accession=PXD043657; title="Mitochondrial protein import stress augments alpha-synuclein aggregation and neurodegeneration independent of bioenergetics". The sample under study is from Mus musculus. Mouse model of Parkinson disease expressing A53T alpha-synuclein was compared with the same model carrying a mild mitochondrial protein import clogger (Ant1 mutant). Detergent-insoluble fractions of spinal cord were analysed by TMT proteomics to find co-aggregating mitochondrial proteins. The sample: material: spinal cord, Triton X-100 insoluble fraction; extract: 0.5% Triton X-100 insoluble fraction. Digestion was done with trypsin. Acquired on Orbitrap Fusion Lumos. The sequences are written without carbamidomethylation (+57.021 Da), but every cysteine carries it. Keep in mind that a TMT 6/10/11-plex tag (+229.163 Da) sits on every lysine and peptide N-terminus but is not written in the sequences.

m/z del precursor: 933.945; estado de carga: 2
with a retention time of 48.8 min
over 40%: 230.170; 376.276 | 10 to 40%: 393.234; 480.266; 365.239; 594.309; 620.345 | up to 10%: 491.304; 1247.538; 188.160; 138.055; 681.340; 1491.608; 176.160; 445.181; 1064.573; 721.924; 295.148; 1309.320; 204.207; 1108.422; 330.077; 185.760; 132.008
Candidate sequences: {"YSNSSGGSYDEDK": 0.99}
Formula: C73[13C]8H121N17[15N]2O31
Monoisotopic mass: 1865.8685 Da
Cleavages seen: 7 of 12
Protein: Protein furry homolog (Fry, E9Q8I9)
Position in protein: 1576-1588
Species: Mus musculus
Observed mass: 1865.875 Da
Annotated peaks:
230.170,whole tag
365.239,a1+
376.276,y1+
393.234,b1+
480.266,b2+
491.304,y2+
594.309,b3+
620.345,y3+
681.340,b4+
1247.538,b10+
1491.608,b12+